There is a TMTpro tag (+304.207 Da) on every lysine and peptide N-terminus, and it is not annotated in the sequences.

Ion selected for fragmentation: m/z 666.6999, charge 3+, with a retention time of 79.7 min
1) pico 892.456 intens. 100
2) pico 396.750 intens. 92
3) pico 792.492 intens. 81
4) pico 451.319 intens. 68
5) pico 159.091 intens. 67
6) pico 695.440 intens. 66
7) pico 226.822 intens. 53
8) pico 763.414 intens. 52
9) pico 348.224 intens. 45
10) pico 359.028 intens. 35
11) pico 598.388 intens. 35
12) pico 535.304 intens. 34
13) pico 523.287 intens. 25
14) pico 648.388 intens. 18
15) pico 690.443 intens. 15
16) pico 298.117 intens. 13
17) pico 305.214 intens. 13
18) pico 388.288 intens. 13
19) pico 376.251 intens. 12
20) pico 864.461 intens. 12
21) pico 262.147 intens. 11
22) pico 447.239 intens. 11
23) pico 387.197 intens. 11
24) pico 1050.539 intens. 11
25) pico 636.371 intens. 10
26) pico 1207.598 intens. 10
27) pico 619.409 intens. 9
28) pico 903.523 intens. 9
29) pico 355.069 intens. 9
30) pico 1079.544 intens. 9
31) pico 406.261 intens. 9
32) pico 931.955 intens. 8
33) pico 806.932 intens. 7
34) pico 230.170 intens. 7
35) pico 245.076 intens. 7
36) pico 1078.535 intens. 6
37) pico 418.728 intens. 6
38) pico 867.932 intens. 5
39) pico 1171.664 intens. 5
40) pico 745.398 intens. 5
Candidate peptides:
* TEIDEWQPPFK [0.99]
Mods: only the fixed ones
Formula: C81[13C]14H142N16[15N]4O26
Theoretical neutral mass: 1997.0755 Da
Precursor mass error: +1.2 ppm
Matched intensity: 72%
Source protein: Cell division inhibitor SULA (sulA, Q6ML18)
Protein's organism: Bdellovibrio bacteriovorus
Peaks accounted for:
1) pico 892.456 intens. 100 = b5
2) pico 396.750 intens. 92 = y4^2+
3) pico 792.492 intens. 81 = y4
4) pico 451.319 intens. 68 = y1
5) pico 159.091 intens. 67 = immonium W
6) pico 695.440 intens. 66 = y3
7) pico 226.822 intens. 53 = n/a
8) pico 763.414 intens. 52 = b4
9) pico 348.224 intens. 45 = y3^2+
10) pico 359.028 intens. 35 = n/a
11) pico 598.388 intens. 35 = y2
12) pico 535.304 intens. 34 = b2
13) pico 523.287 intens. 25 = n/a
14) pico 648.388 intens. 18 = b3
15) pico 690.443 intens. 15 = n/a
16) pico 298.117 intens. 13 = n/a
17) pico 305.214 intens. 13 = intact tag
18) pico 388.288 intens. 13 = n/a
19) pico 376.251 intens. 12 = n/a
20) pico 864.461 intens. 12 = a5
21) pico 262.147 intens. 11 = n/a
22) pico 447.239 intens. 11 = n/a
23) pico 387.197 intens. 11 = n/a
24) pico 1050.539 intens. 11 = a6
25) pico 636.371 intens. 10 = n/a
26) pico 1207.598 intens. 10 = n/a
27) pico 619.409 intens. 9 = n/a
28) pico 903.523 intens. 9 = y5-NH3
29) pico 355.069 intens. 9 = n/a
30) pico 1079.544 intens. 9 = n/a
31) pico 406.261 intens. 9 = b1
32) pico 931.955 intens. 8 = n/a
33) pico 806.932 intens. 7 = n/a
34) pico 230.170 intens. 7 = n/a
35) pico 245.076 intens. 7 = internal DE
36) pico 1078.535 intens. 6 = b6
37) pico 418.728 intens. 6 = n/a
38) pico 867.932 intens. 5 = n/a
39) pico 1171.664 intens. 5 = n/a
40) pico 745.398 intens. 5 = b4-H2O

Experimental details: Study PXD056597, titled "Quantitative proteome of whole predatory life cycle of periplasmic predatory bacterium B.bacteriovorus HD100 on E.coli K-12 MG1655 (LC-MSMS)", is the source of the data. The sample was taken from Bdellovibrio bacteriovorus HD100. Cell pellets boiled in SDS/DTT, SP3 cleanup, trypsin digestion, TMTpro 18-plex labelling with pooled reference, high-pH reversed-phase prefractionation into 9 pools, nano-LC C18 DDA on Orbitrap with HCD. Recorded for this sample: strain: HD100 and K-12 MG1655; material: cell pellet; genotype: wild type; medium: Ca/HEPES buffer. Proteolysis: trypsin. The mass spectrometer was Orbitrap Fusion Lumos.